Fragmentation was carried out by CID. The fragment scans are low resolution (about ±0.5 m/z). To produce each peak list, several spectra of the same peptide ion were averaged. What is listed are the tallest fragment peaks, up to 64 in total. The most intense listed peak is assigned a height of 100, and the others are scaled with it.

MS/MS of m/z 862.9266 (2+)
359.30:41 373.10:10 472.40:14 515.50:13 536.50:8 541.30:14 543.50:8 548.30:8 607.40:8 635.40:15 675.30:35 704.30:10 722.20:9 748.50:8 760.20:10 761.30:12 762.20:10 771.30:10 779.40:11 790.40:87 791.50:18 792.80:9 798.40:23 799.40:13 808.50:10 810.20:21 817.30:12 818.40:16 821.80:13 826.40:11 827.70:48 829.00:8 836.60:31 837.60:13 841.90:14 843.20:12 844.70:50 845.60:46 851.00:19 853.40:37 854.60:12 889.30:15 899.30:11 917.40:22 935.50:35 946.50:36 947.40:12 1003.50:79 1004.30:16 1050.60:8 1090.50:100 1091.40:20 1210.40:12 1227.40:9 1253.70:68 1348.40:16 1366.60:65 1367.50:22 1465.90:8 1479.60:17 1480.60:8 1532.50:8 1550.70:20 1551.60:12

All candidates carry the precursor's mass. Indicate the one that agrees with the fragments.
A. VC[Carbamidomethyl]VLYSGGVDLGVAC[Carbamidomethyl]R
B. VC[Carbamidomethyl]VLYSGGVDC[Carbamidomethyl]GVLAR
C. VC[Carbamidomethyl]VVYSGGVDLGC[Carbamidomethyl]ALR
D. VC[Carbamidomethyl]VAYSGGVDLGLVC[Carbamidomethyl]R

B fits best. Matched b and y ions by option: 18 for A, 21 for B, 4 for C and 4 for D.

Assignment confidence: secure, 99%
Ion assignments: 359.30 is y3, 472.40 is b4, 607.40 is a5, 635.40 is b5, 675.30 is y6, 704.30 is b6-H2O, 761.30 is b7-H2O, 779.40 is b7, 790.40 is y7, 791.50 is y7 isotope, 818.40 is b8-H2O, 836.60 is b8, 837.60 is b8 isotope, 917.40 is b9-H2O, 935.50 is b9, 946.50 is y9, 947.40 is y9 isotope, 1003.50 is y10, 1050.60 is b10, 1090.50 is y11, 1091.40 is y11 isotope, 1210.40 is b11, 1253.70 is y12, 1366.60 is y13 or b13, 1465.90 is y14, 1479.60 is b14, 1480.60 is b14 isotope, 1550.70 is b15, 1551.60 is b15 isotope